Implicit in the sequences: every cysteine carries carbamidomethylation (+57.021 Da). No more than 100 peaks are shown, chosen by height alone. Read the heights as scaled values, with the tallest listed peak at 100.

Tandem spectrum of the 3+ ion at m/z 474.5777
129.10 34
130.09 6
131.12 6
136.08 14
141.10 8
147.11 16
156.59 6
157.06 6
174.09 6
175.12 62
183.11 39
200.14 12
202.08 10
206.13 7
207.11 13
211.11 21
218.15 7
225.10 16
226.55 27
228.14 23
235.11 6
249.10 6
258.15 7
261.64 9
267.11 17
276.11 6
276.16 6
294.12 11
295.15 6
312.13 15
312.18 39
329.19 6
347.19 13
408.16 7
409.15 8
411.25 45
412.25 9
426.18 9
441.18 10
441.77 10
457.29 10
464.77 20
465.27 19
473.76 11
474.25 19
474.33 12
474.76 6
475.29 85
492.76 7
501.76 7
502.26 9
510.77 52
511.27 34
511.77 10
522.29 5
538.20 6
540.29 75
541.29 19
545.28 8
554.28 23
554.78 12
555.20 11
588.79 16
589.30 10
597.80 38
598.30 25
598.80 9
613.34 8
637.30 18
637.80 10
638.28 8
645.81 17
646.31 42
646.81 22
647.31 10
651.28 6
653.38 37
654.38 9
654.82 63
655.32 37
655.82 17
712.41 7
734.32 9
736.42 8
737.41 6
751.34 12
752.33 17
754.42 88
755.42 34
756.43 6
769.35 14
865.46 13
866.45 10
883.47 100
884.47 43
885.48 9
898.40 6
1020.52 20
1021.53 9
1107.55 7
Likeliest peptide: LNSSHETIEVHR - high
Modifications: none
Calculated monoisotopic mass: 1420.7059 Da
Precursor mass error: +3.8 ppm
Intensity explained: 70%
Bonds covered: 11 of 11
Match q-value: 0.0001
Source protein: Pyruvate kinase (Ferpe_1273, H9UCW0)
Location: 33-44
Measured neutral mass: 1420.711 Da
Order not shown by the fragments: none
Annotation: [(883.47, "y7"), (754.42, "y6"), (540.29, "y4"), (654.82, "y11++"), (175.12, "y1"), (510.77, "y8++"), (411.25, "y3"), (884.47, "y7 iso1"), (646.31, "y11-NH3++"), (312.18, "y2"), (597.80, "y10++"), (653.38, "y5"), (655.32, "y11++ iso1"), (511.27, "y8++ iso1"), (755.42, "y6 iso1"), (598.30, "y10++ iso1"), (228.14, "b2"), (554.28, "y9++"), (646.81, "y11-NH3++ iso1"), (211.11, "b2-NH3"), (1020.52, "y8"), (541.29, "y4 iso1"), (752.33, "b7-NH3"), (655.82, "y11++ iso2"), (645.81, "y11-H2O++"), (267.11, "HE internal"), (588.79, "y10-H2O++"), (225.10, "SH internal"), (312.13, "SSH internal"), (769.35, "b7"), (865.46, "y7-H2O"), (554.78, "y9++ iso1"), (751.34, "b7-H2O"), (200.14, "a2"), (294.12, "SSH-H2O internal"), (511.77, "y8++ iso2"), (647.31, "y11-NH3++ iso2"), (589.30, "y10-H2O++ iso1"), (202.08, "NS internal"), (441.18, "SSHE internal"), (598.80, "y10++ iso2"), (261.64, "y4-H2O++"), (412.25, "y3 iso1"), (1021.53, "y8 iso1"), (502.26, "y8-H2O++ iso1"), (654.38, "y5 iso1"), (736.42, "y6-H2O"), (545.28, "y9-H2O++"), (206.13, "y3++"), (1107.55, "y9"), (501.76, "y8-H2O++"), (295.15, "y2-NH3"), (249.10, "HE-H2O internal"), (156.59, "y2++"), (756.43, "y6 iso2"), (174.09, "NS-CO internal")]

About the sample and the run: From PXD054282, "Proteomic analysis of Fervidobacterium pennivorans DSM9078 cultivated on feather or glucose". Species: Fervidobacterium pennivorans DSM 9078. Sample conditions: strain: DSM 9078; genome: CP003260. The proteins were cleaved with trypsin. Data acquired on Orbitrap Exploris 480.